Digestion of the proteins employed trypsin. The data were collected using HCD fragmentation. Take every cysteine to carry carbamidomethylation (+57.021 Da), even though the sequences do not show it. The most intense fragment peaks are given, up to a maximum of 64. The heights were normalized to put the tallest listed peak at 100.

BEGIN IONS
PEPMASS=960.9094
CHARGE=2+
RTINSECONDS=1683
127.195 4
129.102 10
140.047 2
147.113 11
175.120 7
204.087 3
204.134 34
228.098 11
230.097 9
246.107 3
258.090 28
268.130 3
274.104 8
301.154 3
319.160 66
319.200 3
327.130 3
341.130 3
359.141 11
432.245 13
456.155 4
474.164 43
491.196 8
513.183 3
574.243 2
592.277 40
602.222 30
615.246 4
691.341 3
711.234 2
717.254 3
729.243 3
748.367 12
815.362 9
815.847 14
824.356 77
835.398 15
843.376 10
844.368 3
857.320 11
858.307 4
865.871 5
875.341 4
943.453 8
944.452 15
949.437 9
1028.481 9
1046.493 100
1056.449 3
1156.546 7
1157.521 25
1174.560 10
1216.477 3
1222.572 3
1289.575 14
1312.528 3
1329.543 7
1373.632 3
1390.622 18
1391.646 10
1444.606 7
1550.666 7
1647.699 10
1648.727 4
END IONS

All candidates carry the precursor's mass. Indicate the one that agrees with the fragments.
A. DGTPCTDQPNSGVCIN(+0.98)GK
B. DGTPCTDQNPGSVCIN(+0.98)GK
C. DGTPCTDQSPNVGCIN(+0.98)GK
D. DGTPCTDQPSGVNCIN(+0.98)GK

DGTPCTDQPNSGVCIN(+0.98)GK, labeled A. Matching the b and y ions to the spectrum gives 18 for A, 16 for B, 15 for C and 15 for D.

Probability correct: 0.99
Fragment ions: y10 (1046.493) | y15²⁺ (824.356) | y3 (319.160) | PCTD internal (474.164) | y5 (592.277) | y2 (204.134) | PCTDQ internal (602.222) | PC internal (258.090) | y11-NH3 (1157.521) | y13 (1390.622) | y8 (835.398) | y12 (1289.575) | y15-NH3²⁺ (815.847) | y4 (432.245) | y7 (748.367) | TPC internal (359.141) | b8-H2O (857.320) | y1 (147.113) | y15 (1647.699) | y11 (1174.560) | y1-H2O (129.102) | y9 (949.437) | y10-H2O (1028.481) | PC-CO internal (230.097) | y15-H2O²⁺ (815.362) | b3 (274.104) | y11-H2O (1156.546) | y14 (1550.666) | b13 (1329.543) | y16-H2O²⁺ (865.871) | b8-NH3 (858.307) | TPC-H2O internal (341.130) | b5-H2O (513.183) | y6 (691.341) | b7-H2O (729.243) | b13-NH3 (1312.528) | a3 (246.107)